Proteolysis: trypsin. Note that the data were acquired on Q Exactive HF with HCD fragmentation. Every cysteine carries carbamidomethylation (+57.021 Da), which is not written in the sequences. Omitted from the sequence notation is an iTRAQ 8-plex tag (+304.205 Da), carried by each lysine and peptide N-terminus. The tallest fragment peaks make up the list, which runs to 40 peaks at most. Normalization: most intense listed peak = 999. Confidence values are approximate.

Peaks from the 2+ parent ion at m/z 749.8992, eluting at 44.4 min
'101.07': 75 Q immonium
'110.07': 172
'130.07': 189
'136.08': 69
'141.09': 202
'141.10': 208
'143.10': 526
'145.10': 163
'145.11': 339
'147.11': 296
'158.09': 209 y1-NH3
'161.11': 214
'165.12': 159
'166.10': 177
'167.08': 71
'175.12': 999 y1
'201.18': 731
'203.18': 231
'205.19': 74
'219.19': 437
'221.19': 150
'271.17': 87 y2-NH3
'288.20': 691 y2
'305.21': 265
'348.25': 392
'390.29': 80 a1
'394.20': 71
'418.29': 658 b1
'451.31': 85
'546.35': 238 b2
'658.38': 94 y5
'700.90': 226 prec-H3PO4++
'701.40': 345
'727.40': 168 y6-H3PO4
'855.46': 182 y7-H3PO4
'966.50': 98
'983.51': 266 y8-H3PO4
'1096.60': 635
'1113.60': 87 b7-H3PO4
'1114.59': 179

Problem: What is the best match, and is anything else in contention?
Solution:
* LQQS[Phospho]LQELR (confident)

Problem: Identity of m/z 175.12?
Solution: The peak at m/z 175.12 is y1: the last residue (R), charge 1+.

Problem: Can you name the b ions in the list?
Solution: b1 and b2.